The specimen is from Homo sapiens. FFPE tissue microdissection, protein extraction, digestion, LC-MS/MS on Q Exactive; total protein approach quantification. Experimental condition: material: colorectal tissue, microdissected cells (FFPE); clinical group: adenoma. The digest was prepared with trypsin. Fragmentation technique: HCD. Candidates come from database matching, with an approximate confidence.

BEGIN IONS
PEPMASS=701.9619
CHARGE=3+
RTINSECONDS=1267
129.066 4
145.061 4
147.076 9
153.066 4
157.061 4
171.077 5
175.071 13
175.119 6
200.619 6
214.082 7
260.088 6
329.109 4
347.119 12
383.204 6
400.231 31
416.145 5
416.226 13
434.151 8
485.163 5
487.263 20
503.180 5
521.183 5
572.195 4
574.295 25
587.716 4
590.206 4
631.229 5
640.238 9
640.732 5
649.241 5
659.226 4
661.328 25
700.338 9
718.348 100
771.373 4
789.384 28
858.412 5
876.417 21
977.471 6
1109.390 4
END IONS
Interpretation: SSGN(+0.98)SSSSGSGSGSTSAGSSSPGAR (99%)
Mods: deamidation on N4; Molecular formula: C76H126N28O42; Calculated mass: 2102.8584 Da; Backbone bonds with an ion: 13 of 24; Taxon: Homo sapiens
Fragment matches: internal AG = 129.066 | internal SG = 145.061 | a2 = 147.076 | b2-H2O = 157.061 | b2 = 175.071 | y1 = 175.119 | y4++ = 200.619 | b3-H2O = 214.082 | internal SGN(+0.98) = 260.088 | b4-H2O = 329.109 | b4 = 347.119 | y4-NH3 = 383.204 | y4 = 400.231 | b5-H2O = 416.145 | b5 = 434.151 | y5 = 487.263 | b6 = 521.183 | y6 = 574.295 | b7-H2O = 590.206 | y7 = 661.328 | y8-H2O = 700.338 | y8 = 718.348 | y9-H2O = 771.373 | y9 = 789.384 | y10-H2O = 858.412 | y10 = 876.417 | y11 = 977.471 | b14-H2O = 1109.390